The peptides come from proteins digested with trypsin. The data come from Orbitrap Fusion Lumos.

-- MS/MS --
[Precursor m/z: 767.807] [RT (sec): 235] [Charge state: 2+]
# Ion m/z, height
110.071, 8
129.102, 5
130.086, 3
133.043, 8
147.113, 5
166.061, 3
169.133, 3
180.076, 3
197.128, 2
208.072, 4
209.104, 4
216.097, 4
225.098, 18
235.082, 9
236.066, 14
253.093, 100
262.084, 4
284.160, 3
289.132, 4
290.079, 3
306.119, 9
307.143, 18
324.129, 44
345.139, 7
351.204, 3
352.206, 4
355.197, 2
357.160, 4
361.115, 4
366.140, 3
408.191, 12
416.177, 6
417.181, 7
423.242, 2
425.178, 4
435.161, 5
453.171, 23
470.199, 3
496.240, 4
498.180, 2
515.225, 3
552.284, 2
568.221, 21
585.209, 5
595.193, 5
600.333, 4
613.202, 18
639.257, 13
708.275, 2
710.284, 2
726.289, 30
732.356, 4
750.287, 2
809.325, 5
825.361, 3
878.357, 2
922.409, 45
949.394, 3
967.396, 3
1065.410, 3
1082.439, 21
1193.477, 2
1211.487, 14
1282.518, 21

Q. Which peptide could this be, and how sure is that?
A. DHAEC[Carbamidomethyl]PVSAC[Carbamidomethyl]TC[Carbamidomethyl]K
Conf.: firm
Lower-ranked matches: none in contention

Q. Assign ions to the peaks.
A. y1 (147.11), y2 (307.14), y3 (408.19), y4 (568.22), y5 (639.26), y6 (726.29), y7 (825.36), y8 (922.41), y9 (1082.44), y10 (1211.49), y11 (1282.52), b2 (253.09), b3 (324.13), b4 (453.17), b5 (613.20), b7 (809.33), b9 (967.40), y1-H2O (129.10), y1-NH3 (130.09), y2-H2O (289.13), y6-H2O (708.28), y9-NH3 (1065.41), y10-H2O (1193.48), b2-H2O (235.08), b3-H2O (306.12), b4-H2O (435.16), b5-H2O (595.19), a2 (225.10), a4 (425.18), a5 (585.21), internal PV-CO (169.13), internal PV (197.13), internal HA (209.10), internal C[Carbamidomethyl]T (262.08), internal PVS (284.16), internal EC[Carbamidomethyl] (290.08), internal PVSA (355.20), internal C[Carbamidomethyl]PV (357.16), internal AEC[Carbamidomethyl] (361.12), internal PVSAC[Carbamidomethyl] (515.23), imm(H) (110.07), imm(C(cam)) (133.04)

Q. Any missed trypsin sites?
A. Count: 0.

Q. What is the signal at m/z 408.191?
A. The annotation at m/z 408.191 is y3, which stands for the last 3 residues (TCK), charge 1+.